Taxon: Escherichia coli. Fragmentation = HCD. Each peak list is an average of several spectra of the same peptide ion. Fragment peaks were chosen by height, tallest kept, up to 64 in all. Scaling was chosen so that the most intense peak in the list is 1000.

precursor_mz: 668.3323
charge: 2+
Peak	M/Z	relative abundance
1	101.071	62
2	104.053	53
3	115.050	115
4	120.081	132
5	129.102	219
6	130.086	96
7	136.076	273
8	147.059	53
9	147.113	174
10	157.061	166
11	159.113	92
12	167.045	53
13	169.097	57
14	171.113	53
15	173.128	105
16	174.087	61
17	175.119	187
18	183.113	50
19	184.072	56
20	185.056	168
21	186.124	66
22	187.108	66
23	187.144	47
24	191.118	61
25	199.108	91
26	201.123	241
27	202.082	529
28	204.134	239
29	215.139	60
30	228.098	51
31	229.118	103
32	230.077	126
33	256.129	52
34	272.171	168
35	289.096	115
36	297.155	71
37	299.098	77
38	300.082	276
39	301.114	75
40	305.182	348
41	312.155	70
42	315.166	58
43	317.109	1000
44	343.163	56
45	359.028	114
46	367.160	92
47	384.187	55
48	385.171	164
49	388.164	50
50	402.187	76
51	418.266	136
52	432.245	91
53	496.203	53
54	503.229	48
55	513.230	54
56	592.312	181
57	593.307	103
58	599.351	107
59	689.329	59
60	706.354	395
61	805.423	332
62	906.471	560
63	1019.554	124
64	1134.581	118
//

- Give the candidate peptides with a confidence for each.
  SNDLTVNC(pam)LTGK - 99%

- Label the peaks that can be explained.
  147.113 (y1 +K), 204.134 (y2 +G), 305.182 (y3 +T), 418.266 (y4 +L), 592.312 (y5 +C(pam)), 706.354 (y6 +N), 805.423 (y7 +V), 906.471 (y8 +T), 1019.554 (y9 +L), 1134.581 (y10 +D), 202.082 (b2 +SN), 317.109 (b3 +D), 129.102 (y1-H2O), 130.086 (y1-NH3), 186.124 (y2-H2O), 187.108 (y2-NH3), 689.329 (y6-NH3), 184.072 (b2-H2O), 185.056 (b2-NH3), 299.098 (b3-H2O), 300.082 (b3-NH3), 513.230 (b5-H2O), 174.087 (a2), 173.128 (TV-CO internal), 183.113 (TV-H2O internal), 187.144 (LT-CO internal), 201.123 (TV internal), 215.139 (LT internal), 229.118 (DL internal), 230.077 (ND internal), 289.096 (NC(pam) internal), 297.155 (TVN-H2O internal), 315.166 (TVN internal), 343.163 (NDL internal), 388.164 (VNC(pam) internal), 402.187 (NC(pam)L internal), 503.229 (NC(pam)LT internal), 593.307 (y5 13C)

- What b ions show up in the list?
  b2 and b3.

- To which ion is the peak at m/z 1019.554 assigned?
  The ion y9 gives the peak at m/z 1019.554; it corresponds to the last 9 residues (LTVNCLTGK), charge 1+.